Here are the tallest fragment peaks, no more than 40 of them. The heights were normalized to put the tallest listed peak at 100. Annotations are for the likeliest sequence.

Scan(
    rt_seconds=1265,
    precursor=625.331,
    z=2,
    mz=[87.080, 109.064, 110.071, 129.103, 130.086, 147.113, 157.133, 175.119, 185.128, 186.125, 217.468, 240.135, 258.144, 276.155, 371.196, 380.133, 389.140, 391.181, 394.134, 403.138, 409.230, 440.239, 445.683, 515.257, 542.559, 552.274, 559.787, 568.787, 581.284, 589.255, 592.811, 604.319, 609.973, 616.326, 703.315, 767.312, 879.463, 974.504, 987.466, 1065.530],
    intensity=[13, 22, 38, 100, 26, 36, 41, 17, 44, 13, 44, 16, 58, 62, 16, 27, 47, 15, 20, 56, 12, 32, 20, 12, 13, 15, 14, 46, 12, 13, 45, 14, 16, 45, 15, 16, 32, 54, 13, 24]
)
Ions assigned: y1 +K at 147.113, y2 +E at 276.155, y3 +D at 391.181, y7 at 879.463, y7++ at 440.239, y9 +AD at 1065.530, y10++ +A at 568.787, b2 +IA at 185.128, b4 +AD at 371.196, b9 at 974.504, b10++ +E at 552.274, y1-H2O at 129.103, y1-NH3 at 130.086, y2-H2O at 258.144, y10-H2O++ at 559.787, a2 at 157.133, p-H2O++ at 616.326, int. GK at 186.125
Sequence: IAADFRGKDEK - 0.99
PTMs: none
Theoretical neutral mass: 1248.6463 Da
Intensity explained: 57%
Cleavages seen: 6 of 10
Taxon: Mus musculus
Stretches of unproven order: A3-D4, F5-K8

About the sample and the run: The specimen is from Mus musculus. Sample details: strain: NRAS-mutated mouse melanoma cells; material: cultured melanoma cells; medium: HAM F-12 with 10% fetal bovine serum; extract: anti-ARAF immunoprecipitation, on-bead tryptic digest. Proteolytic enzyme: trypsin. Run on Q Exactive HF-X, fragmented with HCD.